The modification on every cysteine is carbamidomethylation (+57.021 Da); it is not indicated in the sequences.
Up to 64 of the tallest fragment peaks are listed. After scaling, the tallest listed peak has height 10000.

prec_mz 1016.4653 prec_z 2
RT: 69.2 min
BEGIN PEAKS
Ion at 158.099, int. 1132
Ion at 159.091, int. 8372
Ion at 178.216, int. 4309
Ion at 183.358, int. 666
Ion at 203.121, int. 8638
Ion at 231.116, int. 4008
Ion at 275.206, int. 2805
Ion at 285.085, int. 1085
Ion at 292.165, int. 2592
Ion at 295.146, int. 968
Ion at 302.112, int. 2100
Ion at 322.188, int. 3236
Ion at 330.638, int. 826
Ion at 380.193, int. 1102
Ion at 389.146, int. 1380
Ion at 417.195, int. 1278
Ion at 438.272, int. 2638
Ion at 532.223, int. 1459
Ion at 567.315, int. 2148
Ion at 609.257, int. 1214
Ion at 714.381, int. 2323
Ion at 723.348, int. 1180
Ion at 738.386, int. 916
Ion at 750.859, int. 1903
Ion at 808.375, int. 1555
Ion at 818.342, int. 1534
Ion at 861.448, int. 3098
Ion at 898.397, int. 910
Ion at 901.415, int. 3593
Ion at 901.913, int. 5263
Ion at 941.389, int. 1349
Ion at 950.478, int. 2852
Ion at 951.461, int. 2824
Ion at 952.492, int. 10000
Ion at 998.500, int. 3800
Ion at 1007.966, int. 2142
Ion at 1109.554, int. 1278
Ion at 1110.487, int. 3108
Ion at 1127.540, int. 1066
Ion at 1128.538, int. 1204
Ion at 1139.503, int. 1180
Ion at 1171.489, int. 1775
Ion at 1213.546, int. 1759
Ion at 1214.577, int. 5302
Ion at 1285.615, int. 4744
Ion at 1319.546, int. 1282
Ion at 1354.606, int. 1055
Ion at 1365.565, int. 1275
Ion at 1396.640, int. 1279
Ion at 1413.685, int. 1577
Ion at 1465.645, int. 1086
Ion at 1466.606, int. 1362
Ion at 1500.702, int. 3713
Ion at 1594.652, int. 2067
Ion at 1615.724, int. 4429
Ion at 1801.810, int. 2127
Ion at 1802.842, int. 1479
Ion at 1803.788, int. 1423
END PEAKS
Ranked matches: {"MVWDSQASEHFFEYKK": "99%"}
Mods: none
Precursor mass error: -1.8 ppm
Bond coverage: 13 of 15
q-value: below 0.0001
Source protein: Chitinase domain-containing protein 1 (CHID1, Q9BWS9)
Location: 332-347
Taxon: Homo sapiens
Stretches of unproven order: M1-V2
Peak labels: 159.091 W immonium, 203.121 a(2), 231.116 b(2), 275.206 y(2), 292.165 int(YK), 302.112 int(WD), 389.146 int(WDS), 417.195 b(3), 438.272 y(3), 532.223 b(4), 567.315 y(4), 714.381 y(5), 750.859 y(12)^2+, 808.375 y(13)^2+, 818.342 b(7), 861.448 y(6), 901.415 y(14)^2+, 901.913 y(14)^2+ M+1, 998.500 y(7), 1007.966 prec-17^2+, 1109.554 y(8)-18, 1127.540 y(8), 1128.538 y(8) M+1, 1171.489 b(10), 1214.577 y(9), 1285.615 y(10), 1396.640 y(11)-17, 1413.685 y(11), 1465.645 b(12), 1500.702 y(12), 1594.652 b(13), 1615.724 y(13), 1801.810 y(14)

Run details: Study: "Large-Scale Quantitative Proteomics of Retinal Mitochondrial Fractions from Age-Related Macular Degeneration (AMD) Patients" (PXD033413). The sample derives from Homo sapiens. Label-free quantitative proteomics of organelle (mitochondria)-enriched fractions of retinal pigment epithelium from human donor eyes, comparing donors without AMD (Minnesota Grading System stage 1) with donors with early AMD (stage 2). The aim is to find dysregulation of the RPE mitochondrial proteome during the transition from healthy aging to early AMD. Sample conditions: material: retinal pigment epithelium, organelle-enriched fraction; clinical group: early AMD (Minnesota Grading System stage 2). The proteins had been digested by trypsin. The mass spectrometer was Orbitrap Fusion Lumos.